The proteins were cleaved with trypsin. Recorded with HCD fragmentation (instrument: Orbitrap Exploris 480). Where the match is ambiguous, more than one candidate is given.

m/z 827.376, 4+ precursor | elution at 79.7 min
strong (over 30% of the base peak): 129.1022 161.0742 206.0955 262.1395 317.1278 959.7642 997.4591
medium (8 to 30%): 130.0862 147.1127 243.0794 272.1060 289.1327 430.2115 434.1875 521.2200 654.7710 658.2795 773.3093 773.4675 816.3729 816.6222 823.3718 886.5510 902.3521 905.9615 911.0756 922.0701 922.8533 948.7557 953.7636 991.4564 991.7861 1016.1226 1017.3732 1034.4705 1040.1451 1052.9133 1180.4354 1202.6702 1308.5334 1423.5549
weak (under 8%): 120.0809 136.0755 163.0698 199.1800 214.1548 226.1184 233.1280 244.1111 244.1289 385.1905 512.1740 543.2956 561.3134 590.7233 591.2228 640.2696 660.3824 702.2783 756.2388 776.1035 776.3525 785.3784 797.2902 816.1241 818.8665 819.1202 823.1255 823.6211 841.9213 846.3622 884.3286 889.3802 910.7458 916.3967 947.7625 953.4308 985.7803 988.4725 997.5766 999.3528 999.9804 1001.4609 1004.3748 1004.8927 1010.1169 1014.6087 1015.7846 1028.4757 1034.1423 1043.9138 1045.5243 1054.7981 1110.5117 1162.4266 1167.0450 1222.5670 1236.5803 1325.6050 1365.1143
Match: [Carbamidomethyl]-MQILVERFKPYC[Carbamidomethyl]NFDKYDEDHSGDDK 75%; M[Carbamidomethyl]QILVERFKPYC[Carbamidomethyl]NFDKYDEDHSGDDK 10%
Measured neutral mass: 3305.475 Da
Annotated peaks, taking the likeliest candidate: 147.1127 is y1, 262.1395 is y2, 434.1875 is y4, 521.2200 is y5, 658.2795 is y6, 773.3093 is y7, 902.3521 is y8, 1017.3732 is y9, 1180.4354 is y10, 590.7233 is y10^2, 1308.5334 is y11, 654.7710 is y11^2, 1423.5549 is y12, 922.8533 is y15^2, 1052.9133 is y17^2, 702.2783 is y17^3, 922.0701 is y22^3, 959.7642 is y23^3, 997.4591 is y24^3, 1040.1451 is y25^3, 317.1278 is b2, 430.2115 is b3, 543.2956 is b4, 1202.6702 is b9, 999.9804 is b15^2, 1015.7846 is b24^3, 129.1022 is y1-18, 130.0862 is y1-17, 244.1289 is y2-18, 640.2696 is y6-18, 1162.4266 is y10-18, 1043.9138 is y17-18^2, 161.0742 is a1, 289.1327 is a2, 823.1255 is precursor-17^4, 561.3134 is int ERFK, 797.2902 is int PYC[Carbamidomethyl]NFD, 120.0809 is immonium F, 136.0755 is immonium Y, 591.2228 is y10^2 iso1, 823.3718 is precursor-17^4 iso1, 823.6211 is precursor-17^4 iso2, 1016.1226 is b24^3 iso1